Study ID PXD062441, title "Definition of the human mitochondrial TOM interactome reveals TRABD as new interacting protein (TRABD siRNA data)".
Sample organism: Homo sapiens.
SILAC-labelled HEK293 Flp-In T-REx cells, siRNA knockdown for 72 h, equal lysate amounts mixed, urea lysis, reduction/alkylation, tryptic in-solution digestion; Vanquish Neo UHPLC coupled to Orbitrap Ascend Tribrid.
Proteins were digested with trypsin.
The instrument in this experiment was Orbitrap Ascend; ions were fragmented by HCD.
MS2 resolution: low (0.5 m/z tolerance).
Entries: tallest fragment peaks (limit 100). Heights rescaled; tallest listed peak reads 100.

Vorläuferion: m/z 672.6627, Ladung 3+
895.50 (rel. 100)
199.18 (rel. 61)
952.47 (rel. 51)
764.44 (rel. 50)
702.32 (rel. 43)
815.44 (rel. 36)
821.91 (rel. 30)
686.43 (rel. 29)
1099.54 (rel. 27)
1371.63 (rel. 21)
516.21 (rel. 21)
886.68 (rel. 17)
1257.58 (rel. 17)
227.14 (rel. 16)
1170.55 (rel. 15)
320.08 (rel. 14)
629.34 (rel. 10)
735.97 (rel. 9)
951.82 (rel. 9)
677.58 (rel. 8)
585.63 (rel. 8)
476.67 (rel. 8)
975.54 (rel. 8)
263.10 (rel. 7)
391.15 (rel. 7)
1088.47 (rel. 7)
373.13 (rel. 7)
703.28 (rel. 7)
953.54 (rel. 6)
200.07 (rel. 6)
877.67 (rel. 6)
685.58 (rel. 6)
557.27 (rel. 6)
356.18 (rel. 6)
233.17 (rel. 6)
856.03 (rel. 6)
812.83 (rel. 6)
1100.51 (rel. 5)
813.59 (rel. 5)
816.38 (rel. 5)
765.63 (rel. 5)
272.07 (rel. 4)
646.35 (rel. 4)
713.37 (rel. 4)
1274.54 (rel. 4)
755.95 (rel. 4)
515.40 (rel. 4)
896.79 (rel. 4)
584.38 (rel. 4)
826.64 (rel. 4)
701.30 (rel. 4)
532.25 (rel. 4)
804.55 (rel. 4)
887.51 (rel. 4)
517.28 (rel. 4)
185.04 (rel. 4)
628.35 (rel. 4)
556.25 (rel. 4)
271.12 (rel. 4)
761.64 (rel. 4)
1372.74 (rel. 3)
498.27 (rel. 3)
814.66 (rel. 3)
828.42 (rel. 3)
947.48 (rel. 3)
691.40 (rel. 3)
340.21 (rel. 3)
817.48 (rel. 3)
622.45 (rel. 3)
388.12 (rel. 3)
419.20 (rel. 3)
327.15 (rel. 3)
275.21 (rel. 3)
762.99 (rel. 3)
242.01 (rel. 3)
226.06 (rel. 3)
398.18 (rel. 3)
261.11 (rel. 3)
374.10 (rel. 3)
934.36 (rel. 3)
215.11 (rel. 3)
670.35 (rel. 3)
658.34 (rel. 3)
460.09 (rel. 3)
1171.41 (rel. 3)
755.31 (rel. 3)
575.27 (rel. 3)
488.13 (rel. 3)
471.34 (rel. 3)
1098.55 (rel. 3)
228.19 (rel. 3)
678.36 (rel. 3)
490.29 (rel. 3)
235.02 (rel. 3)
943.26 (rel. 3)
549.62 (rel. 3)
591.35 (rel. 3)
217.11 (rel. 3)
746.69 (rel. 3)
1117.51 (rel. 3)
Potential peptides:
1. IIFDGVNSAFHLWC[Carbamidomethyl]NGR[Label:13C(6)15N(4)] | 99%
From protein: Beta-galactosidase (lacZ, P00722)
Neutral mass: 2014.966 Da
Fragment annotation:
185.04,y1
356.18,y3
516.21,y4
702.32,y5
815.44,y6
952.47,y7
1099.54,y8
1170.55,y9
585.63,y9^2
1257.58,y10
629.34,y10^2
1371.63,y11
686.43,y11^2
735.97,y12^2
764.44,y13^2
895.50,y15^2
951.82,y16^2
227.14,b2
677.58,y11-H2O^2
886.68,y15-H2O^2
828.42,b8-H2O
199.18,a2
821.91,y14^2 or b14-H2O^2
517.28,y4 iso1
703.28,y5 iso1
816.38,y6 iso1
953.54,y7 iso1
1100.51,y8 iso1
1171.41,y9 iso1
1372.74,y11 iso1